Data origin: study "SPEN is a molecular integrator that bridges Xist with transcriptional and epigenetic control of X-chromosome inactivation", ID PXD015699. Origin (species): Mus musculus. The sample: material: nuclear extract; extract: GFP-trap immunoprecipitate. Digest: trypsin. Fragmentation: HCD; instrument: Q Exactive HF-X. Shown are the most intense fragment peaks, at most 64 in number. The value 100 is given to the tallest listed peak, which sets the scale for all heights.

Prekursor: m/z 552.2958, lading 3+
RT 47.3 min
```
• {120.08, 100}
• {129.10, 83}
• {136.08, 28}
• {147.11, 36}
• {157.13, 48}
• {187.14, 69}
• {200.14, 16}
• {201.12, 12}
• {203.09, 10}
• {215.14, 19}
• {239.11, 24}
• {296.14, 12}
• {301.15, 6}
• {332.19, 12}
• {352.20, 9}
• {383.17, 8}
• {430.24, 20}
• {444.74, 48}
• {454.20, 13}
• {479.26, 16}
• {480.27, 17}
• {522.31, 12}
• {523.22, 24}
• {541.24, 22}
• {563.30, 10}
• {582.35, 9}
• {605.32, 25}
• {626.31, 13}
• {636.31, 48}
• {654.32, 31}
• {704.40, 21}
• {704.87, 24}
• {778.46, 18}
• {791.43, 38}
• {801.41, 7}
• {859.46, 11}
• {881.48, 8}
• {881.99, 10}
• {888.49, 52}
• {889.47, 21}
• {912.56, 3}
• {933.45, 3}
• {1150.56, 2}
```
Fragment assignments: 129.10 y1-H2O; 147.11 y1; 296.14 b3; 301.15 VSN internal; 383.17 b4; 444.74 y9++; 454.20 b5; 523.22 b6-H2O; 541.24 b6; 605.32 y6; 626.31 b13++; 636.31 b7-H2O; 654.32 b7; 704.40 y7; 791.43 y8; 888.49 y9
Peptide candidates:
  SAHSASLIPSVSNGSLK, probability 99%
Monoisotopic mass: 1653.8686 Da
Mass error: -1.8 ppm
Backbone bonds with an ion: 11 of 16
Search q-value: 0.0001
Measured neutral mass: 1653.866 Da
Order taken from the database: S1-H3, S12-N13, G14-L16